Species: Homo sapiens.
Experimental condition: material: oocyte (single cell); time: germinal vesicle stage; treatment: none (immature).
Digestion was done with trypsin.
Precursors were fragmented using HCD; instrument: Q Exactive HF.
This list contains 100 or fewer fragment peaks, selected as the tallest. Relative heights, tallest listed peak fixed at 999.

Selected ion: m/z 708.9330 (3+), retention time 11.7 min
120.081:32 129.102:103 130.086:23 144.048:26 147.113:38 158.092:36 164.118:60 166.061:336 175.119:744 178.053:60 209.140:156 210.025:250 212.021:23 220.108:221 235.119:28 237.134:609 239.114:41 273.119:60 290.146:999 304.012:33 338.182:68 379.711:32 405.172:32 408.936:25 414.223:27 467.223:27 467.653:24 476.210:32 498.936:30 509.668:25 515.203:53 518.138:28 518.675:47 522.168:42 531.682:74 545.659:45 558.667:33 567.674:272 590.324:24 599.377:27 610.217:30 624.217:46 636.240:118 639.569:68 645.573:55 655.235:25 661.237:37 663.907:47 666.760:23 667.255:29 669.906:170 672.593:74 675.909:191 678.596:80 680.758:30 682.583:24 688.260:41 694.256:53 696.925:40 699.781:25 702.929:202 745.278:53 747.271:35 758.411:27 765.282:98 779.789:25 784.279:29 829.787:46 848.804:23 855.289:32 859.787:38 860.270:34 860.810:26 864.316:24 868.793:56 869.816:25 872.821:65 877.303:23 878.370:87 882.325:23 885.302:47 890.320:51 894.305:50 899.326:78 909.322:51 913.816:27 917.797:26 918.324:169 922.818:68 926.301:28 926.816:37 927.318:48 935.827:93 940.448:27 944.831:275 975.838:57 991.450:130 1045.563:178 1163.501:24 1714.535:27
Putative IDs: {"VHTEC(+57.02)C(+57.02)HGDLLEC(+57.02)ADDR with a calcium ion in place of two protons (+37.947 Da); the site is not settled": "90%"}
Precursor neutral mass: 2123.777 Da
Assigned peaks:
  175.119 y1
  290.146 y2
  405.172 y3
  476.210 y4
  636.240 y5
  765.282 y6
  878.370 y7
  991.450 y8
  829.787 y13^2+
  894.305 y14^2+
  944.831 y15^2+
  675.909 y16^3+
  237.134 b2
  338.182 b3
  467.223 b4
  567.674 b9^2+
  624.217 b10^2+
  680.758 b11^2+
  745.278 b12^2+
  860.810 b14^2+
  918.324 b15^2+
  975.838 b16^2+
  158.092 y1-17
  273.119 y2-17
  747.271 y6-18
  661.237 y11-17^2+
  885.302 y14-18^2+
  935.827 y15-18^2+
  558.667 b9-18^2+
  909.322 b15-18^2+
  209.140 a2
  702.929 prec-18^3+
  239.114 int HT